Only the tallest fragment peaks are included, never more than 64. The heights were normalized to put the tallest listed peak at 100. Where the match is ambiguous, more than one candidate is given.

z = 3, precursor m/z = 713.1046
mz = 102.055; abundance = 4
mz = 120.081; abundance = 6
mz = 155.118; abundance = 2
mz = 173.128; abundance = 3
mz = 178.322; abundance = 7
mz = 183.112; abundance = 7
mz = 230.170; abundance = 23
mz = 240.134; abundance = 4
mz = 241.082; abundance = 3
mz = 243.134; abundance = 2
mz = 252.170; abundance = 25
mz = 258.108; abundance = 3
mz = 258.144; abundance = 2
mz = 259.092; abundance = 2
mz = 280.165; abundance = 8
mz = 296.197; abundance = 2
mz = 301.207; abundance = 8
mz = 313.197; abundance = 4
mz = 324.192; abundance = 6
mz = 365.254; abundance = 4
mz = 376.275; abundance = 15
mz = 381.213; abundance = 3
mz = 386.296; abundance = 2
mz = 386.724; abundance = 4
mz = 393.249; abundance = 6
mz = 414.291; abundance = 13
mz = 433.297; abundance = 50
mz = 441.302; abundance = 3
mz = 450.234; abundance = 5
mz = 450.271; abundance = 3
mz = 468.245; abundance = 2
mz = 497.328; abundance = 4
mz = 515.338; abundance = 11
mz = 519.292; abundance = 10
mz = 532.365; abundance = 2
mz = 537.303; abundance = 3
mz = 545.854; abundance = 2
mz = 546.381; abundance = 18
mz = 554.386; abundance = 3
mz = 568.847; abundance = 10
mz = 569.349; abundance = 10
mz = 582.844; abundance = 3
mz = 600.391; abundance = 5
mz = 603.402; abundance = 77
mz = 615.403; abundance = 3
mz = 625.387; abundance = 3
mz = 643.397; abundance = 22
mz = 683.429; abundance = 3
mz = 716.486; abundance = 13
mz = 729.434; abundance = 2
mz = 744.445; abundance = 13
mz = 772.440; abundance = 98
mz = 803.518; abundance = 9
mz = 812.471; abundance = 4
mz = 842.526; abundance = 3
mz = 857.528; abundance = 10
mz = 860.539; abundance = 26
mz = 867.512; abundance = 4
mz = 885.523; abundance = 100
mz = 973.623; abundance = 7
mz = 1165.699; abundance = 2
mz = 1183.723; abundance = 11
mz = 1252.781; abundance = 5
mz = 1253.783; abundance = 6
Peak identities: [(102.055, "immonium E"), (155.118, "int S(-18.01)L-CO"), (183.112, "int S(-18.01)L"), (230.170, "whole tag"), (240.134, "int LGS-H2O"), (243.134, "int EL"), (258.108, "int QE"), (258.144, "int LGS"), (280.165, "int LPS(-18.01)"), (296.197, "int S(-18.01)LL"), (301.207, "b1+"), (376.275, "y1+"), (386.296, "a2+"), (393.249, "int LPS(-18.01)L"), (414.291, "b2+"), (433.297, "y2+"), (450.271, "int PS(-18.01)LLG"), (468.245, "int QELP"), (497.328, "b3-H2O+"), (515.338, "b3+"), (537.303, "int PS(-18.01)LLGS"), (546.381, "y3+"), (603.402, "y4+"), (615.403, "a4+"), (625.387, "b4-H2O+"), (643.397, "b4+"), (716.486, "y5+"), (744.445, "a5+"), (772.440, "b5+"), (803.518, "y6+"), (842.526, "y7-H2O+"), (857.528, "a6+"), (860.539, "y7+"), (867.512, "b6-H2O+"), (885.523, "b6+"), (973.623, "y8+"), (1252.781, "y11+"), (1253.783, "y11+ iso1")]
Candidate: (+229.16)-AITQELPS(-18.01)LLGSIGLGK(+229.16)
Assignment confidence: 85%
Other possibilities: none of these [15%]
Mods: a TMT 6/10/11-plex tag on the N-terminus, dehydration on S8 and a TMT 6/10/11-plex tag on K17; Molecular formula: C92[13C]8H171N21[15N]2O27; Mass error: -0.2 ppm; Protein: Sarcalumenin (Srl, Q7TQ48); Neutral mass: 2136.292 Da; Residues the ladder does not order: P7-L9

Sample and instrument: Taxonomy: Mus musculus. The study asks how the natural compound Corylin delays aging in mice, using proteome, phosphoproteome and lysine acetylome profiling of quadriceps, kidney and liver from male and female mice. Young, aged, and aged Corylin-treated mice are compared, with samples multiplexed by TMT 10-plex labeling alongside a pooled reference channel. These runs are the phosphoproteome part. Proteolysis: trypsin. The instrument used was Orbitrap Fusion Lumos.